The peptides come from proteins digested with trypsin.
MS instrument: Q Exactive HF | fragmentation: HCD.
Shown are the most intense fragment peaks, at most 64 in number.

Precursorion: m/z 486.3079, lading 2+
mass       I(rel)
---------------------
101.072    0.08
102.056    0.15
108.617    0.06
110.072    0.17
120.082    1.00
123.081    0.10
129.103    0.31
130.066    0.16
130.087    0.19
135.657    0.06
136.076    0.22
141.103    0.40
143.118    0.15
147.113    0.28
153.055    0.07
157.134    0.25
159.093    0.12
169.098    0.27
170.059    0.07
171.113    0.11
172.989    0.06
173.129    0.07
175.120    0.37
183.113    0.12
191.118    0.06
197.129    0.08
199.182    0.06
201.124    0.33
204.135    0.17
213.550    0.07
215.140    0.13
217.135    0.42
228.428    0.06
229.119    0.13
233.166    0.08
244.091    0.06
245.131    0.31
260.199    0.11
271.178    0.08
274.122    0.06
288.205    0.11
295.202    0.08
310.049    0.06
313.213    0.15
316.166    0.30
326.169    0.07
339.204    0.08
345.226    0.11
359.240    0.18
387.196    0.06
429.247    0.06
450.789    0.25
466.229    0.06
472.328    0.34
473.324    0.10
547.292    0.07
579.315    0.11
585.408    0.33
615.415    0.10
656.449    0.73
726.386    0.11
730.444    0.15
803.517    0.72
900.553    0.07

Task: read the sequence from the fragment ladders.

In neutral form, the 2+ precursor at m/z 486.3079 has a mass of 970.601 Da.

Start at 19.018 (water plus a proton) and follow the y series from the C-terminus:
y1 175.120: +156.102 = R
y2 288.205: +113.085 = L/I
y3 359.240: +71.035 = A
y4 472.328: +113.088 = L/I
y5 585.408: +113.080 = L/I
y6 656.449: +71.041 = A
y7 803.517: +147.068 = F
Between the last y ion and the whole peptide (MH+): 168.09 = possibly A + P (order not shown)

Here is the b series, read from the N-terminus and starting from a proton (1.007):
b2 169.098: +168.091 = possibly A + P (order not shown)
b3 316.166: +147.068 = F

Combined: <gap 168.091>FALLALR. These steps give only the mass of each gap. Leu and Ile weigh the same, so both are written L.

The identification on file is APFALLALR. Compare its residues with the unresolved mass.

The gap of 168.091 is AP, calculated 168.090.
Its calculated mass is 970.596 Da, and the precursor gives 970.601.

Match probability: 99%
What each peak is:
- 175.120: y1
- 288.205: y2
- 359.240: y3
- 472.328: y4
- 585.408: y5
- 656.449: y6
- 803.517: y7
- 450.789: y8(2+)
- 169.098: b2
- 316.166: b3
- 271.178: y2-17
- 141.103: a2
- 217.135: internal PF-28
- 245.131: internal PF
- 120.082: imm. F